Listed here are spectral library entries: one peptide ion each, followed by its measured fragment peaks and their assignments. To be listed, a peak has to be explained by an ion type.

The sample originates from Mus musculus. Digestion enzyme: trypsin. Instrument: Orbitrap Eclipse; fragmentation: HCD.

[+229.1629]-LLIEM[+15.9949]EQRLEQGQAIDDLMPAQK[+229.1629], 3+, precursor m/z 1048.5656
| 141.102 | 0.03 | [PA-CO internal],
| 169.097 | 0.03 | [PA internal],
| 186.087 | 0.03 | [QG internal],
| 199.180 | 0.03 | [LI-CO internal],
| 227.175 | 0.02 | [LI internal],
| 230.170 | 1.00 | [cleaved tag],
| 243.134 | 0.02 | [IE internal],
| 297.156 | 0.06 | [PAQ internal],
| 314.146 | 0.02 | [QGQ internal],
| 315.259 | 0.25 | [a1],
| 343.254 | 0.44 | [b1],
| 344.145 | 0.04 | [IDD internal],
| 376.276 | 0.24 | [y1],
| 415.182 | 0.02 | [AIDD internal],
| 428.343 | 0.06 | [a2],
| 456.338 | 0.35 | [b2],
| 486.323 | 0.02 | [y2-H2O],
| 487.307 | 0.05 | [y2-NH3],
| 504.334 | 0.15 | [y2],
| 541.427 | 0.05 | [a3],
| 569.422 | 0.16 | [b3],
| 575.371 | 0.08 | [y3],
| 670.470 | 0.05 | [a4],
| 672.423 | 0.45 | [y4],
| 698.464 | 0.15 | [b4],
| 781.501 | 0.05 | [b5-CH4SO],
| 803.463 | 0.07 | [y5],
| 910.543 | 0.05 | [b6-CH4SO],
| 916.547 | 0.05 | [y6],
| 1031.572 | 0.03 | [y7],
| 1038.603 | 0.03 | [b7-CH4SO],
| 1146.601 | 0.02 | [y8]
Confidence: 0.99

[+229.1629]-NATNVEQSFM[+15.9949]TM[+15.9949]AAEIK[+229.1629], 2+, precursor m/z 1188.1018
| 120.081 | 0.07 | [immonium F],
| 198.087 | 0.03 | [TN-H2O internal],
| 201.087 | 0.03 | [AE internal],
| 216.098 | 0.05 | [TN internal],
| 230.170 | 1.00 | [cleaved tag],
| 316.218 | 0.22 | [a1],
| 344.213 | 0.57 | [b1],
| 376.275 | 0.51 | [y1],
| 387.255 | 0.25 | [a2],
| 415.250 | 0.38 | [b2],
| 488.303 | 0.09 | [a3],
| 489.359 | 0.27 | [y2],
| 498.287 | 0.05 | [b3-H2O],
| 516.297 | 0.32 | [b3],
| 600.391 | 0.04 | [y3-H2O],
| 602.345 | 0.15 | [a4],
| 612.330 | 0.07 | [b4-H2O],
| 613.315 | 0.05 | [b4-NH3],
| 618.402 | 0.12 | [y3],
| 630.340 | 0.66 | [b4],
| 689.439 | 0.11 | [y4],
| 701.414 | 0.19 | [a5],
| 729.409 | 0.28 | [b5],
| 760.476 | 0.10 | [y5],
| 830.456 | 0.06 | [a6],
| 841.426 | 0.04 | [b6-NH3],
| 843.512 | 0.13 | [y6-CH4SO],
| 858.450 | 0.29 | [b6],
| 944.560 | 0.04 | [y7-CH4SO],
| 958.513 | 0.04 | [a7],
| 969.487 | 0.04 | [b7-NH3],
| 986.508 | 0.14 | [b7],
| 1045.546 | 0.03 | [a8],
| 1055.530 | 0.05 | [b8-H2O],
| 1073.541 | 0.07 | [b8],
| 1192.614 | 0.06 | [a9],
| 1193.616 | 0.06 | [a9 isotope],
| 1220.609 | 0.03 | [b9]
Confidence: 0.99

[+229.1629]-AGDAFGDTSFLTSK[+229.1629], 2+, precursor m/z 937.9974
| 120.081 | 0.12 | [immonium F],
| 230.170 | 1.00 | [cleaved tag],
| 244.092 | 0.04 | [GDA internal],
| 273.212 | 0.15 | [a1],
| 301.207 | 0.14 | [b1],
| 320.124 | 0.04 | [FGD internal],
| 330.233 | 0.03 | [a2],
| 358.228 | 0.10 | [b2],
| 376.275 | 0.23 | [y1],
| 463.307 | 0.16 | [y2],
| 473.255 | 0.67 | [b3],
| 516.297 | 0.04 | [a4],
| 544.292 | 0.20 | [b4],
| 564.354 | 0.14 | [y3],
| 663.365 | 0.10 | [a5],
| 677.438 | 0.08 | [y4],
| 691.359 | 0.11 | [b5],
| 748.380 | 0.04 | [b6],
| 824.506 | 0.05 | [y5],
| 863.407 | 0.28 | [b7],
| 911.537 | 0.04 | [y6],
| 964.453 | 0.05 | [b8],
| 1012.585 | 0.08 | [y7],
| 1023.491 | 0.04 | [a9],
| 1033.476 | 0.06 | [b9-H2O],
| 1051.485 | 0.08 | [b9],
| 1170.558 | 0.08 | [a10],
| 1180.543 | 0.04 | [b10-H2O],
| 1184.632 | 0.04 | [y9],
| 1198.553 | 0.07 | [b10],
| 1311.635 | 0.04 | [b11],
| 1402.733 | 0.03 | [y11]
Confidence: 0.99